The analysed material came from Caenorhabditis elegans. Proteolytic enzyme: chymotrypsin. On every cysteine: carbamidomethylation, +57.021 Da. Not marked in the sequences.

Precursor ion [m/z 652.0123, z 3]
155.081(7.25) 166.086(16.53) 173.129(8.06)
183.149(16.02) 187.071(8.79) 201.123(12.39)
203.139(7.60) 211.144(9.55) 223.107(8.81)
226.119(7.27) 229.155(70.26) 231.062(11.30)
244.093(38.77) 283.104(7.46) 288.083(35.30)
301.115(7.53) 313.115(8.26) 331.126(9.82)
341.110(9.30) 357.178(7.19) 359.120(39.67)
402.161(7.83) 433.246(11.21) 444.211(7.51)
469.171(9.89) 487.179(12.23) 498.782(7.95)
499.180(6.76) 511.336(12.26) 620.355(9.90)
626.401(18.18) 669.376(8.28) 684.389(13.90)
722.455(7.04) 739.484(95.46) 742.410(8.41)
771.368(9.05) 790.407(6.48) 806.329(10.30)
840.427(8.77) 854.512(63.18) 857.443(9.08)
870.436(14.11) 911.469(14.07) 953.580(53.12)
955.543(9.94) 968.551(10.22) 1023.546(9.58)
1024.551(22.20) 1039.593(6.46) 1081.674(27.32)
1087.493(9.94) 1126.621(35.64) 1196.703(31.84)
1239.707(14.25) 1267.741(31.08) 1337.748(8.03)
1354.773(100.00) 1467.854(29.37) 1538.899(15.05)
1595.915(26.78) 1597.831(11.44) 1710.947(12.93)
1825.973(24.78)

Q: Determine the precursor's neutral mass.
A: The neutral mass is 1953.015 Da, from (m/z − 1.00728) × 3.

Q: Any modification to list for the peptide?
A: No, none to report.

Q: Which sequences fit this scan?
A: GADDGAISADKVDIRLQPL
Confidence: 0.99

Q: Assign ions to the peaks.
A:
- internal-IS-28, 173.129
- internal-AD, 187.071
- internal-IS, 201.123
- y2-18, 211.144
- internal-QP, 226.119
- y2, 229.155
- internal-DD, 231.062
- b3, 244.093
- internal-DDG, 288.083
- a4, 331.126
- b4-18, 341.110
- internal-DGAI, 357.178
- b4, 359.120
- b6-18, 469.171
- b6, 487.179
- internal-IRLQ, 511.336
- y5, 626.401
- y12-17^2, 669.376
- y6-17, 722.455
- y6, 739.484
- b16-18^2, 790.407
- y7, 854.512
- y8, 953.580
- y9, 1081.674
- y10, 1196.703
- y11, 1267.741
- y12-17, 1337.748
- y12, 1354.773
- y13, 1467.854
- y14, 1538.899
- y15, 1595.915
- b16, 1597.831
- y16, 1710.947
- y17, 1825.973

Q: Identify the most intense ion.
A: m/z 1354.773 is due to y12, that is, the last 12 residues (SADKVDIRLQPL), charge 1+.

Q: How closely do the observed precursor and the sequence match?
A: Calculation gives m/z 652.0128, hence an error of -0.8 ppm.